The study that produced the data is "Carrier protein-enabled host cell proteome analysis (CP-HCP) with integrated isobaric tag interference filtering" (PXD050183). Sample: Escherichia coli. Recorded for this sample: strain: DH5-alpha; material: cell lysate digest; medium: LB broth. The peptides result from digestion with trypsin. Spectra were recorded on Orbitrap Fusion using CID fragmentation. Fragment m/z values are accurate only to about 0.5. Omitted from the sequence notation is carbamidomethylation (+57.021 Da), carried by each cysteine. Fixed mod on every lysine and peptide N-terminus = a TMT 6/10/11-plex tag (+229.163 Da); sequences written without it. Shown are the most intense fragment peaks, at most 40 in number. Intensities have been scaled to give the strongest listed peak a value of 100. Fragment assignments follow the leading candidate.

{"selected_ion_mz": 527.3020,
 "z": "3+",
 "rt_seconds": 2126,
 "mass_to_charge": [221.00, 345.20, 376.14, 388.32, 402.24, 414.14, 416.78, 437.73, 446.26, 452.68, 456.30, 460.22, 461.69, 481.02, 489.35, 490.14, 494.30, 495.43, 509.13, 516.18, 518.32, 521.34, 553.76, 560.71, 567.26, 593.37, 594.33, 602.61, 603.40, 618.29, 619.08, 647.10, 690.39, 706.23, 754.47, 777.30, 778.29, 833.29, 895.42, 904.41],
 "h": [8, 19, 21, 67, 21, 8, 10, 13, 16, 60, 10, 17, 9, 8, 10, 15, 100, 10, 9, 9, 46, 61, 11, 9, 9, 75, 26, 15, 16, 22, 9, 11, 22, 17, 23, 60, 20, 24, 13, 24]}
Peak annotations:
  345.20 y3 +GLR
  460.22 y4 +D
  706.23 y6 +MD
  777.30 y7 +A
  494.30 y9^2 +PI
  456.30 b2 +LI
  593.37 b3 +H
  690.39 b4 +P
  402.24 b5^2 +I
  437.73 b6^2 +A
  560.71 b8^2 +MD
  618.29 b9^2 +D
  647.10 b10^2 +G
  553.76 y10-H2O^2
  521.34 parent-H2O^3
  594.33 b3 isotope
  778.29 y7 isotope
Peptide matches:
1. LIHPIAMDDGLR (99%)
Modified residues: only the fixed ones | Calculated monoisotopic mass: 1578.8755 Da | Precursor mass error: +5.5 ppm | Backbone bonds with an ion: 8 of 11 | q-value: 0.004 | Protein match: Elongation factor Tu (tufA, P0A6N3) | Position in protein: 363-374 | Precursor neutral mass: 1578.884 Da | Peptide ends: one end was not made by the enzyme | Order not shown by the fragments: L1-I2, M7-D8, L11-R12